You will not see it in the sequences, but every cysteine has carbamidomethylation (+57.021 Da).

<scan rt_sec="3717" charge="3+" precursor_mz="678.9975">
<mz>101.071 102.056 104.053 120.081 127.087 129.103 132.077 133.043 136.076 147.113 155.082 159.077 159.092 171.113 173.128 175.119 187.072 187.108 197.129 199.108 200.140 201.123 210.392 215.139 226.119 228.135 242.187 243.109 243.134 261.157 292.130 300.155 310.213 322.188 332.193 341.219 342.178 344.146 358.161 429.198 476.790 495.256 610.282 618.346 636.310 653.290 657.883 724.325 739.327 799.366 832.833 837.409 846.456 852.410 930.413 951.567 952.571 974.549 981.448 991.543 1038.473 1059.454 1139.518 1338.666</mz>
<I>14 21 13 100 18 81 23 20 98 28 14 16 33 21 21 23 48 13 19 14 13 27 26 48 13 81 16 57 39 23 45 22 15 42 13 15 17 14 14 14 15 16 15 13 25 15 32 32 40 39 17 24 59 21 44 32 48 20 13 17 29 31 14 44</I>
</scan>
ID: NQVTLWGPTGEIEDYANK [0.99]
Mods: none | Precursor mass error: +0.6 ppm | Backbone bonds with an ion: 12 of 17 | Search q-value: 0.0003 | Precursor neutral mass: 2033.971 Da | Order not fixed by the main ion series: N1-Q2, T4-P8
Assigned peaks: 147.113 = y1; 261.157 = y2; 332.193 = y3; 495.256 = y4; 610.282 = y5; 739.327 = y6; 852.410 = y7; 981.448 = y8; 1038.473 = y9; 1139.518 = y10; 243.109 = b2; 342.178 = b3; 129.103 = y1-H2O; 300.155 = internal GEI; 358.161 = internal IED; 429.198 = internal GEIE; 101.071 = imm Q; 102.056 = imm E; 136.076 = imm Y; 159.092 = imm W

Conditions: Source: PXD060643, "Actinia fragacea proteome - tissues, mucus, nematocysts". Source species: Actinia fragacea. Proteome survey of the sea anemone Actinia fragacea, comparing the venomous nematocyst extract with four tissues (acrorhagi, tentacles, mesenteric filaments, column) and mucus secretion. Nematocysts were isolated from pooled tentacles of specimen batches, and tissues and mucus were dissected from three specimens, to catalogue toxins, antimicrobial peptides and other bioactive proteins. Experimental condition: extract: SDT buffer protein extract, trypsin digest. The proteins underwent trypsin digestion. Mass spectrometer: Q Exactive HF. Fragmentation method: HCD.